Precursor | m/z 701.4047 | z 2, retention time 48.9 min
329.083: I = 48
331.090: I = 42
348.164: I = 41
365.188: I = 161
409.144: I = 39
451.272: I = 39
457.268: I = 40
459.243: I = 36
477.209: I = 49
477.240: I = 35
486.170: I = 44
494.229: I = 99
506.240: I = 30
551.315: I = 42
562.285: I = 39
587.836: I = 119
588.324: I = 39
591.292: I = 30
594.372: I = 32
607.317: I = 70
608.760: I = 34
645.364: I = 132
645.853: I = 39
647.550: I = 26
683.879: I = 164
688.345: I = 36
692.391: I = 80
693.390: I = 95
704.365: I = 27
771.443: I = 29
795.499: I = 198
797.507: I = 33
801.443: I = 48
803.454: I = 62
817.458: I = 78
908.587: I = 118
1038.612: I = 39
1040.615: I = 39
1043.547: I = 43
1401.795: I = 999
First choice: INHELPLPEVLK
Estimated confidence: leaning
Next best: INHELPIPEVLK (doubtful)
What each peak is (top candidate): {"348.164": "b3-NH3", "365.188": "b3", "477.209": "b4-NH3", "477.240": "internal-HELP", "494.229": "b4", "587.836": "y10(2+)", "607.317": "b5", "692.391": "prec-H2O(2+)", "704.365": "b6", "795.499": "y7", "817.458": "b7", "908.587": "y8", "1043.547": "b9", "1401.795": "prec"}

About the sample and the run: The digesting enzyme was trypsin.